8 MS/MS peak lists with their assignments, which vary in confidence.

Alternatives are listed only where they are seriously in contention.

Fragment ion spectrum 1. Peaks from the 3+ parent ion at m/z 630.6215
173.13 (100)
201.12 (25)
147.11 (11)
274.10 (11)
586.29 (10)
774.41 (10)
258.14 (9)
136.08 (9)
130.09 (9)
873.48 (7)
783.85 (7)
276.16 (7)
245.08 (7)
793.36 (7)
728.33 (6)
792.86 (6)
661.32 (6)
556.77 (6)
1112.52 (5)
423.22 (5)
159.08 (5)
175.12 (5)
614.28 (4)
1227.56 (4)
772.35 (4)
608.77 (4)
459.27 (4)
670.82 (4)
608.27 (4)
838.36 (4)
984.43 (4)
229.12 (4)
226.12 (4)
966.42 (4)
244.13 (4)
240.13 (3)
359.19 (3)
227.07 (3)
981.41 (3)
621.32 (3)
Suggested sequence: SLED(+57.02)LDKEMADYFEK (very weak); alternatively SLEDLD(+57.02)KEMADYFEK (very weak); alternatively SLE(+57.02)DLDKEMADYFEK (very weak); alternatively SLEDLDKE(+57.02)MADYFEK (very weak)
Annotation (best match): y1-17 = 130.09 | imm Y = 136.08 | y1 = 147.11 | a2 = 173.13 | b2 = 201.12 | internal LD = 229.12 | internal DK = 244.13 | y2-18 = 258.14 | y2 = 276.16 | y3 = 423.22 | y4 = 586.29 | y6 = 772.35

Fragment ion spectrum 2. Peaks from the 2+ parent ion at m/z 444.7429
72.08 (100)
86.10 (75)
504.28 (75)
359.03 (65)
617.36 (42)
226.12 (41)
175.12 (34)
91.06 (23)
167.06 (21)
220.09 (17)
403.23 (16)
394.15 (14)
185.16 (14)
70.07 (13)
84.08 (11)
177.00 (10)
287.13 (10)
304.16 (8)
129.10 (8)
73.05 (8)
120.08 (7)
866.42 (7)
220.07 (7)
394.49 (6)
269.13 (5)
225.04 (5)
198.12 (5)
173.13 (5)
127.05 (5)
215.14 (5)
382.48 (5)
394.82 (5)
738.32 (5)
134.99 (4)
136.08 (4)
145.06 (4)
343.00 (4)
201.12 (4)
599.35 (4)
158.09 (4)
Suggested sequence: (+27.99)-GSVITVER (very weak); alternatively GS(+27.99)VITVER (very weak)
Annotation (best match): imm V = 72.08 | imm L/I = 86.10 | a2 = 145.06 | y1-17 = 158.09 | internal TV-28 = 173.13 | y1 = 175.12 | internal TV = 201.12 | internal IT = 215.14 | y2-17 = 287.13 | y2 = 304.16 | y3 = 403.23 | y4 = 504.28 | y5-18 = 599.35 | y5 = 617.36

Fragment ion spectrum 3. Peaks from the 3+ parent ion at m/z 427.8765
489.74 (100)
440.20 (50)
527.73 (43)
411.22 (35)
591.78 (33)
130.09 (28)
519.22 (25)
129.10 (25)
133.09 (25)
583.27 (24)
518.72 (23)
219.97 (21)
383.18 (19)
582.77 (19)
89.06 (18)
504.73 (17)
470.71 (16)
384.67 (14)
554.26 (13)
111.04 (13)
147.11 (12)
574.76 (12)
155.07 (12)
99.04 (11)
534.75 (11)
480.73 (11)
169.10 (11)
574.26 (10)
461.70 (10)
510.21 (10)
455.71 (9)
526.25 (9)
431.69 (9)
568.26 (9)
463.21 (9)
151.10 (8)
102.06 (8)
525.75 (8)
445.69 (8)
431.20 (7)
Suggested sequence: no peptide assigned

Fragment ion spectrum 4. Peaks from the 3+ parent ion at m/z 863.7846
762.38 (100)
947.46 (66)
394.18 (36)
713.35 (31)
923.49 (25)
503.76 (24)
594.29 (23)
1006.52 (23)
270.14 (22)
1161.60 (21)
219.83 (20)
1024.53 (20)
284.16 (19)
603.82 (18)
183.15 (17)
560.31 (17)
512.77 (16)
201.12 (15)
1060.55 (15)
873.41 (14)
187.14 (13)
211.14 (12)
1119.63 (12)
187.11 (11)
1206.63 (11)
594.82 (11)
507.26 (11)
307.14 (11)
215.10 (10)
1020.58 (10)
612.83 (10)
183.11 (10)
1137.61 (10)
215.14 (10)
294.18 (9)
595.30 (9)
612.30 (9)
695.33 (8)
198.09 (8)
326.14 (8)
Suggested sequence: SVERNASGITQ(-17.03)EKWINADFSLLK (very weak); alternatively SVERN(-17.03)ASGITQEKWINADFSLLK (very weak)
Annotation (best match): b2 = 187.11 | y3(2+) = 187.14 | y10-18(2+) = 594.82 | y10-17(2+) = 595.30 | y10(2+) = 603.82 | y16(2+) = 923.49 | y9 = 1020.58 | y20(2+) = 1137.61 | y10 = 1206.63

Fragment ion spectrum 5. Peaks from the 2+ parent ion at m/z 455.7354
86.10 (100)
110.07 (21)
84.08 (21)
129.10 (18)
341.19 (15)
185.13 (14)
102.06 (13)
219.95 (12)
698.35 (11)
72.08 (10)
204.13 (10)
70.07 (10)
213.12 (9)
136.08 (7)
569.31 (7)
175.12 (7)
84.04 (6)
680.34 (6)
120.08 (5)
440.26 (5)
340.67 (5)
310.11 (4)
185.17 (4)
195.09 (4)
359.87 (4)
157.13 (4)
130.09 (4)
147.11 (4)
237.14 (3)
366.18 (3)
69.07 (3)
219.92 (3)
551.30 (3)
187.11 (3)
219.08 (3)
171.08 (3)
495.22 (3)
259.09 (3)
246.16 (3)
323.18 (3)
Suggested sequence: (+27.99)-AIEEVHGK (strong)
Calculated monoisotopic mass: 909.4556 Da; Explained intensity: 81%
Annotation: imm V = 72.08 | imm E-18 = 84.04 | imm K-17 = 84.08 | imm L/I = 86.10 | imm E = 102.06 | imm H = 110.07 | y1-18 = 129.10 | y1-17 = 130.09 | y1 = 147.11 | a2 = 185.13 | y2-17 = 187.11 | internal HG = 195.09 | y2 = 204.13 | b2 = 213.12 | internal VH = 237.14 | internal EE = 259.09 | y3-18 = 323.18 | y6-18(2+) = 340.67 | y3 = 341.19 | internal EVH = 366.18 | y4 = 440.26 | internal EEVH = 495.22 | y5-18 = 551.30 | y5 = 569.31 | y6-18 = 680.34 | y6 = 698.35

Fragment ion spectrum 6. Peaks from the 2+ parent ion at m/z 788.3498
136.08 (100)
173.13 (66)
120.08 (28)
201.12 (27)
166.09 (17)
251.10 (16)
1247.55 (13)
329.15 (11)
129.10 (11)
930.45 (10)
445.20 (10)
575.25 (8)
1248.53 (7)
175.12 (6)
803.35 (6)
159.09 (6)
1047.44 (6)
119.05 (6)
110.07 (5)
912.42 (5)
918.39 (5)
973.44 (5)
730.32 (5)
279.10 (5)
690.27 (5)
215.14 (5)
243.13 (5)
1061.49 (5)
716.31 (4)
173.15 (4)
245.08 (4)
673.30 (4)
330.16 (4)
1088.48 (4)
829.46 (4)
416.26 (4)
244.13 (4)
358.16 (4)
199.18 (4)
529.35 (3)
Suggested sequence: SLEDLDKEMADYF (very strong)
Calculated monoisotopic mass: 1574.6810 Da; Explained intensity: 76%
Annotation: imm F = 120.08 | imm Y = 136.08 | y1 = 166.09 | a2 = 173.13 | b2 = 201.12 | internal LE-28 = 215.14 | internal LE = 243.13 | internal DK = 244.13 | internal ED = 245.08 | internal DY-28 = 251.10 | internal DY = 279.10 | y2 = 329.15 | b3 = 330.16 | internal LED = 358.16 | b4 = 445.20 | b6 = 673.30 | b8-18 = 912.42 | b8 = 930.45 | b9 = 1061.49 | b11 = 1247.55

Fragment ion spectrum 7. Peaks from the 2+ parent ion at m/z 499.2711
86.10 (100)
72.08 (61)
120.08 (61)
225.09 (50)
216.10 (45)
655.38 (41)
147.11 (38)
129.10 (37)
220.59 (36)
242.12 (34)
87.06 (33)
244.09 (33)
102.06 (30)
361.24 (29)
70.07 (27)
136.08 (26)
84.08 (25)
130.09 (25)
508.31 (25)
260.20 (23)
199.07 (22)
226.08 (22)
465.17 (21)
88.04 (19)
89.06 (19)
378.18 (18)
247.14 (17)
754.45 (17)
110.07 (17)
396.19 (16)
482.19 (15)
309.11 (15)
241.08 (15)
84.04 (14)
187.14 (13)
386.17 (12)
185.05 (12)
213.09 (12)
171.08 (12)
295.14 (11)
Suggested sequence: NEVFFTIK (very strong)
Calculated monoisotopic mass: 996.5280 Da; Explained intensity: 66%
Annotation: imm V = 72.08 | imm E-18 = 84.04 | imm K-17 = 84.08 | imm L/I = 86.10 | a1 = 87.06 | imm E = 102.06 | imm F = 120.08 | y1-18 = 129.10 | y1-17 = 130.09 | y1 = 147.11 | a2 = 216.10 | b2-18 = 226.08 | b2 = 244.09 | internal VF = 247.14 | y2 = 260.20 | internal FF = 295.14 | y3 = 361.24 | internal FFT-18 = 378.18 | internal FFT = 396.19 | y4 = 508.31 | y5 = 655.38 | y6 = 754.45

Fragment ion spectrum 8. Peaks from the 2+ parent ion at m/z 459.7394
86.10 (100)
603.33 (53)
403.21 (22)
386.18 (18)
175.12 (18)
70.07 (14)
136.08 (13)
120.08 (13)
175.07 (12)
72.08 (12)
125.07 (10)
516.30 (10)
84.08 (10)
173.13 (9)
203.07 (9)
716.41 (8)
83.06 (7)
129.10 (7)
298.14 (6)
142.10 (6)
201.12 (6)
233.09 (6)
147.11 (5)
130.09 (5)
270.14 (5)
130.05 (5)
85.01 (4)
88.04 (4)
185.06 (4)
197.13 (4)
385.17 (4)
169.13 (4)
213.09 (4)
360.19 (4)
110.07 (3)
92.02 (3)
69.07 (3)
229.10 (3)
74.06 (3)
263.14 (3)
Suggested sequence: DSISLPMR (very strong)
Calculated monoisotopic mass: 917.4641 Da; Explained intensity: 68%
Annotation: imm P = 70.07 | imm L/I = 86.10 | a1 = 88.04 | internal SI-28 = 173.13 | a2 = 175.07 | y1 = 175.12 | b2-18 = 185.06 | internal SI = 201.12 | b2 = 203.07 | internal PM = 229.10 | b3-18 = 298.14 | y3-17 = 386.18 | y3 = 403.21 | y4 = 516.30 | y5 = 603.33 | y6 = 716.41

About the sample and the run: Organism: Saccharomyces cerevisiae. Conditions of this sample: strain: BY4741; material: anti-HA immunoprecipitate of cell lysate; genotype: rub1 deletion expressing HA-tagged yeast Rub1; treatment: anti-HA immunoprecipitation; medium: YPD; extract: in-gel tryptic digest. The peptides come from proteins digested with trypsin. Which instrument and fragmentation? Q Exactive HF and HCD.